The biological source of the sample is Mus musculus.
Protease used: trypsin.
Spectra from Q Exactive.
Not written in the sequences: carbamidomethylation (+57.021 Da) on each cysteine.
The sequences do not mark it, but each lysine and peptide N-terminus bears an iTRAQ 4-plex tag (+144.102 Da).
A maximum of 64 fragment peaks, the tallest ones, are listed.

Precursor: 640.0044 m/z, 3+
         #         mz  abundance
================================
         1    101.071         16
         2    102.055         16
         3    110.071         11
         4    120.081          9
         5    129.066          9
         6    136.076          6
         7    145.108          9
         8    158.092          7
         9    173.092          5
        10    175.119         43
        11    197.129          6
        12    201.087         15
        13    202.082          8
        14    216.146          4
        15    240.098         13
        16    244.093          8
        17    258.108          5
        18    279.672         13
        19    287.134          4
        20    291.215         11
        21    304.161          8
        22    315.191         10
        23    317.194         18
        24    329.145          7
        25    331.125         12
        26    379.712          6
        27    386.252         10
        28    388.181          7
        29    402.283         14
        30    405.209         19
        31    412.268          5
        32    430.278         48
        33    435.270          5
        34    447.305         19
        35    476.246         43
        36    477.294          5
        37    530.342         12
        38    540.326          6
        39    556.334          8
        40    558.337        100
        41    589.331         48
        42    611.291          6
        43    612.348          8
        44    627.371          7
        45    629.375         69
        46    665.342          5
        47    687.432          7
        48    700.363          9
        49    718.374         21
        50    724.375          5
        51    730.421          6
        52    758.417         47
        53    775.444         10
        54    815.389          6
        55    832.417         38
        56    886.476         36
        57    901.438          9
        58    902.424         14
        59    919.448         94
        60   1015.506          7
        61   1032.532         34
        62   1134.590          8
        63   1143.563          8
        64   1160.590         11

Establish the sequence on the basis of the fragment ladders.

Precursor at m/z 640.0044 and 3+, hence neutral mass 1916.991 Da.

y series, reading in from the C-terminus, initial value water plus a proton (19.018):
y1 175.119: +156.101 = R
y2 304.161: +129.042 = E
y3 405.209: +101.048 = T
y4 476.246: +71.037 = A
y5 589.331: +113.085 = L/I
y6 718.374: +129.043 = E
y7 832.417: +114.043 = N
y8 919.448: +87.031 = S
y9 1032.532: +113.084 = L/I
y10 1160.590: +128.058 = Q
The last y ion falls 757.41 short of MH+, which corresponds to residues left unassigned

b ions: N-terminus first, starting mass one proton (1.007):
b1 216.146: +215.139 = A with the terminal +144.10
b2 317.194: +101.048 = T
b3 430.278: +113.084 = L/I
b4 558.337: +128.059 = Q
b5 629.375: +71.038 = A
b6 758.417: +129.042 = E
b7 886.476: +128.059 = Q

Answer: the peptide is ATLQAEQLSNELATER, with calculated mass 1916.993 Da. The ladders do not distinguish L from I.

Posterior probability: 99%
Peak identities: 101.071: imm. Q, 102.055: imm. E, 145.108: intact tag, 158.092: y1-17, 173.092: int(AT), 175.119: y1, 201.087: int(AE), 202.082: int(SN), 216.146: b1, 240.098: int(EQ-18), 244.093: int(NE), 258.108: int(EQ), 287.134: y2-17, 304.161: y2, 317.194: b2, 329.145: int(QAE), 331.125: int(SNE), 388.181: y3-17, 402.283: a3, 405.209: y3, 412.268: b3-18, 430.278: b3, 476.246: y4, 530.342: a4, 540.326: b4-18, 558.337: b4, 589.331: y5, 612.348: b5-17, 629.375: b5, 700.363: y6-18, 718.374: y6, 730.421: a6, 758.417: b6, 815.389: y7-17, 832.417: y7, 886.476: b7, 901.438: y8-18, 902.424: y8-17, 919.448: y8, 1015.506: y9-17, 1032.532: y9, 1143.563: y10-17, 1160.590: y10